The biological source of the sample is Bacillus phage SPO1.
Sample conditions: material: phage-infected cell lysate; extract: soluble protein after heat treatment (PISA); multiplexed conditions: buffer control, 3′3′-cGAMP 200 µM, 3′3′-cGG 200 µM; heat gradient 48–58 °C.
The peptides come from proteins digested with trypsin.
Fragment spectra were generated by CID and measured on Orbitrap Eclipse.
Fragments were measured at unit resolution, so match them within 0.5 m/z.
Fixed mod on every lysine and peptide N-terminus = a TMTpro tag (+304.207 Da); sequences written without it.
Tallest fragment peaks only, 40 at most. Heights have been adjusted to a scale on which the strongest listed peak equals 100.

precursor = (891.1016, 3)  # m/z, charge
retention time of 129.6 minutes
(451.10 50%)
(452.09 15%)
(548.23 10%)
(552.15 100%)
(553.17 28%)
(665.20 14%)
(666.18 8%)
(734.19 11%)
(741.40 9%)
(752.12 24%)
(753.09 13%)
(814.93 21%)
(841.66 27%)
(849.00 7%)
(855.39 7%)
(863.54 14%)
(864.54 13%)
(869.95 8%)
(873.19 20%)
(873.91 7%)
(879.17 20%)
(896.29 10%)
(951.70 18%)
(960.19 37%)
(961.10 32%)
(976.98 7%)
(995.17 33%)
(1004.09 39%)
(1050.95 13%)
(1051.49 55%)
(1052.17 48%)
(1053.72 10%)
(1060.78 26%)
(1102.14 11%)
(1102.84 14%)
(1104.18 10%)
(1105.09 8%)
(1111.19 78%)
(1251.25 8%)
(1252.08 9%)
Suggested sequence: QWNDQQFDDM[Oxidation]YQSLTK
Confidence: probable, 90%
Modifications: oxidation on M10
Elemental formula: C105[13C]14H177N25[15N]4O38S
Monoisotopic mass: 2670.2881 Da
Precursor error: -1.9 ppm
Share of listed intensity explained: 62%
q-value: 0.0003
Assignments: 451.10: y1, 452.09: y1 13C, 552.15: y2, 553.17: y2 13C, 665.20: y3, 734.19: y4-H2O, 741.40: b9++, 752.12: y4, 753.09: y4 13C, 814.93: b10++, 896.29: b11++, 960.19: b12++, 1004.09: b13++, 1051.49: b14-H2O++, 1060.78: b14++, 1104.18: b6, 1105.09: b6 13C, 1111.19: b15++, 1251.25: b7